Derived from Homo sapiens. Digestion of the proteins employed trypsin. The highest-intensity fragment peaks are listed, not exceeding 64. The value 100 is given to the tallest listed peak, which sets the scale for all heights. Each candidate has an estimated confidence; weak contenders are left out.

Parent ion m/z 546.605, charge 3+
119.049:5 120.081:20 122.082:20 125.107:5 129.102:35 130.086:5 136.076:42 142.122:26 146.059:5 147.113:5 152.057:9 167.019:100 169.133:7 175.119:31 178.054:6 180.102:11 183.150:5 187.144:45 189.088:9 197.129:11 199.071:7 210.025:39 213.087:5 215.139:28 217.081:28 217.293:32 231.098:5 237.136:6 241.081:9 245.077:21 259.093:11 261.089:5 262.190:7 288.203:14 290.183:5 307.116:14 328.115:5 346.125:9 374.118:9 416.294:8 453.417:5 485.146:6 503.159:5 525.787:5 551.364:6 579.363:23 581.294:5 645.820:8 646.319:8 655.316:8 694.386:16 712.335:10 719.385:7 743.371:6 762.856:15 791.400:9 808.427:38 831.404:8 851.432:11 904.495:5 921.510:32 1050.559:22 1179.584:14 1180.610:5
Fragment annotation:
y1	175.119
y2	288.203
y3	416.294
y4	579.363
y4²⁺	290.183
y5	694.386
y6	808.427
y7	921.510
y8	1050.559
y8²⁺	525.787
y9	1179.584
y11²⁺	712.335
y12²⁺	762.856
b2	215.139
y6-NH3	791.400
y7-NH3	904.495
y9-H2O²⁺	581.294
y10-H2O²⁺	645.820
y10-NH3²⁺	646.319
b2-H2O	197.129
a2	187.144
int TD-CO	189.088
int TD-H2O	199.071
int TD	217.081
int EE-CO	231.098
int EE-H2O	241.081
int DE	245.077
int EE	259.093
int TDE-H2O	328.115
int TDE	346.125
int DEE	374.118
int DEEE	503.159
immonium Y	136.076
Best hit: ITDEEELNDYKLR
Confidence: almost certain, 99%
Mods: none | Monoisotopic mass: 1636.7944 Da | Intensity explained: 54% | Bond coverage: 11 of 12 | Precursor neutral mass: 1636.793 Da | Order not shown by the fragments: D3-E4